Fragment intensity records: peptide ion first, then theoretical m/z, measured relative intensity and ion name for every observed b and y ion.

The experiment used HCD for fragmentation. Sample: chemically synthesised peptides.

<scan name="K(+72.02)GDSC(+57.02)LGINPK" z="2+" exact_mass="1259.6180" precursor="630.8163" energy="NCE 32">
<mz>147.113 244.166 258.145 358.208 373.172 395.674 444.734 460.204 471.293 502.247 509.237 528.314 641.398 790.340 801.429 1003.488 1060.509 1114.520</mz>
<intensity>612 758 563 999 652 15 99 45 157 93 155 273 53 81 76 222 200 36</intensity>
<annotation>"y1" "y2" "b2" "y3" "b3" "b7++" "y8++" "b4" "y4" "y9++" "b9++" "y5" "y6" "b7" "y7" "y9" "y10" "b10"</annotation>
</scan>

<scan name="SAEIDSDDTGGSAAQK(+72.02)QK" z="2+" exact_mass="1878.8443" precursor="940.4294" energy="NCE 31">
<mz>147.113 159.076 275.171 288.119 401.203 475.287 516.230 581.789 603.262 603.346 639.302 674.383 745.420 832.452 889.474 946.495 1047.543 1048.406 1162.570 1277.513 1277.597 1364.629 1479.656 1592.740</mz>
<intensity>155 530 91 999 164 270 89 48 43 101 4 187 245 133 223 370 214 4 185 16 76 290 208 32</intensity>
<annotation>"y1" "b2" "y2" "b3" "b4" "y3" "b5" "y11++" "b6" "y4" "y12++" "y5" "y6" "y7" "y8" "y9" "y10" "b11" "y11" "b14" "y12" "y13" "y14" "y15"</annotation>
</scan>

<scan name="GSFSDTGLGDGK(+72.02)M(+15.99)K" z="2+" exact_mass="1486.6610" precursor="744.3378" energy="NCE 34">
<mz>145.061 147.113 292.129 294.148 379.161 494.188 494.264 497.747 551.286 595.236 652.257 666.313 723.334 836.418 893.440 994.487 1109.514 1196.546 1343.615</mz>
<intensity>81 205 104 251 81 39 71 39 554 75 52 200 999 284 779 458 359 387 43</intensity>
<annotation>"b2" "y1" "b3" "y2" "b4" "b5" "y3" "y9++" "y4" "b6" "b7" "y5" "y6" "y7" "y8" "y9" "y10" "y11" "y12"</annotation>
</scan>

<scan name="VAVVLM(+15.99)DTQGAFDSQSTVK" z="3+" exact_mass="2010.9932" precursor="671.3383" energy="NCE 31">
<mz>147.113 171.113 246.181 270.181 347.229 369.250 434.261 456.227 482.334 562.320 649.352 744.396 764.378 765.841 822.383 845.444 911.447 1039.505 1101.561 1167.564 1268.612 1383.639</mz>
<intensity>869 820 179 568 302 178 102 117 59 24 593 154 729 39 22 18 999 324 81 19 12 55</intensity>
<annotation>"y1" "b2" "y2" "b3" "y3" "b4" "y4" "y8++" "b5" "y5" "y6" "b7" "y7" "y14++" "y15++" "b8" "y8" "y10" "b11" "y11" "y12" "y13"</annotation>
</scan>

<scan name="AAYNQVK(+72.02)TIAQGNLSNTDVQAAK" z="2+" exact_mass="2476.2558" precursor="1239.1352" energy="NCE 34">
<mz>289.187 417.246 516.314 548.246 631.341 647.315 933.464 1217.612 1345.671 1416.708 1630.839</mz>
<intensity>277 426 451 423 277 291 710 750 293 999 341</intensity>
<annotation>"y3" "y4" "y5" "b5" "y6" "b6" "y9" "y12" "y13" "y14" "y16"</annotation>
</scan>

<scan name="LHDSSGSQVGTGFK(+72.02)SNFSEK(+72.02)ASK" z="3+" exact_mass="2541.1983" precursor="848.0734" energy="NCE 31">
<mz>147.113 234.145 251.150 305.182 317.674 342.651 366.177 406.680 453.209 456.215 505.298 535.249 540.241 563.760 597.263 634.341 635.320 637.294 684.295 708.854 721.373 737.352 737.365 812.353 868.441 911.422 911.424 968.443 982.484 1045.505 1069.516 1126.512 1269.632 1273.581 1416.701 1473.697 1473.722 1631.791 1674.772</mz>
<intensity>408 475 459 532 8 30 81 32 102 167 345 65 73 63 87 147 177 91 179 205 598 40 40 762 305 500 500 143 380 31 999 118 344 165 55 222 222 73 31</intensity>
<annotation>"y1" "y2" "b2" "y3" "y5++" "b7++" "b3" "b8++" "b4" "b9++" "y4" "b11++" "b5" "b12++" "b6" "y5" "y10++" "b13++" "b7" "y11++" "y6" "b14++" "y12++" "b8" "y7" "b9" "b17++" "b10" "y8" "y19++" "y9" "b12" "y10" "b13" "y11" "b14" "y12" "y14" "b16"</annotation>
</scan>

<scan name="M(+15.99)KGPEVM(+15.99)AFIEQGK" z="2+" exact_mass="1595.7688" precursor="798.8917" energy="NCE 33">
<mz>147.113 204.134 276.138 332.193 333.159 461.235 574.320 721.388</mz>
<intensity>999 699 672 393 262 350 245 220</intensity>
<annotation>"y1" "y2" "b2" "y3" "b3" "y4" "y5" "y6"</annotation>
</scan>

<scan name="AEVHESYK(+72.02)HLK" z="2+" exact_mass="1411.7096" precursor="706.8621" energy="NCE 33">
<mz>147.113 201.087 260.197 397.256 437.214 557.288 566.257 577.267 597.372 606.822 633.809 653.289 760.435 816.352 847.467 976.510 1016.468 1113.569 1153.527 1212.637</mz>
<intensity>296 520 389 387 351 999 242 423 167 291 90 100 133 85 610 889 480 500 119 107</intensity>
<annotation>"y1" "b2" "y2" "y3" "b4" "y8++" "b5" "b9++" "y4" "y9++" "b10++" "b6" "y5" "b7" "y6" "y7" "b8" "y8" "b9" "y9"</annotation>
</scan>

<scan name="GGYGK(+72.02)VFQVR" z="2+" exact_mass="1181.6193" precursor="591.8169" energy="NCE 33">
<mz>115.050 175.119 274.187 278.114 335.135 402.246 534.795 535.251 549.314 634.320 648.383 848.499 905.520</mz>
<intensity>15 538 127 109 59 190 31 78 772 38 999 282 892</intensity>
<annotation>"b2" "y1" "y2" "b3" "b4" "y3" "y8++" "b5" "y4" "b6" "y5" "y6" "y7"</annotation>
</scan>

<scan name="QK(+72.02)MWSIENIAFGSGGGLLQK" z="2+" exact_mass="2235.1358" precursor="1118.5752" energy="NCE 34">
<mz>147.113 275.171 329.182 388.255 460.222 501.340 615.382 672.404 759.436 811.388 816.457 963.526 1034.563 1147.647 1261.690 1390.733 1590.849 1776.928</mz>
<intensity>448 222 889 318 608 145 204 482 379 149 999 860 887 213 249 467 271 185</intensity>
<annotation>"y1" "y2" "b2" "y3" "b3" "y4" "y6" "y7" "y8" "b14++" "y9" "y10" "y11" "y12" "y13" "y14" "y16" "y17"</annotation>
</scan>

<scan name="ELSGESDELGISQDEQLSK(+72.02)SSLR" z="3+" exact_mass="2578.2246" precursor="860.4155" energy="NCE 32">
<mz>175.119 243.134 288.203 331.695 375.235 387.187 431.753 462.267 495.783 516.230 603.262 617.817 662.383 718.289 725.363 749.415 810.415 847.332 862.499 960.416 990.558 1032.508 1119.600 1125.540 1130.521 1225.598 1234.627 1362.686 1449.718 1589.681 1619.823</mz>
<intensity>566 209 138 24 302 41 35 619 44 63 37 30 127 123 157 999 33 112 586 55 317 11 141 7 94 47 218 43 86 29 5</intensity>
<annotation>"y1" "b2" "y2" "y5++" "y3" "b4" "y7++" "y4" "y8++" "b5" "b6" "y10++" "y5" "b7" "y12++" "y6" "y14++" "b8" "y7" "b9" "y8" "y18++" "y9" "y20++" "b11" "y22++" "y10" "y11" "y12" "b15" "y14"</annotation>
</scan>

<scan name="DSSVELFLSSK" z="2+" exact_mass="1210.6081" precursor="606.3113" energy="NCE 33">
<mz>147.113 203.066 234.145 290.098 321.177 389.167 434.261 518.209 581.329 631.293 694.413 823.456 922.524 1009.556</mz>
<intensity>171 192 191 105 556 18 296 32 453 17 476 999 305 294</intensity>
<annotation>"y1" "b2" "y2" "b3" "y3" "b4" "y4" "b5" "y5" "b6" "y6" "y7" "y8" "y9"</annotation>
</scan>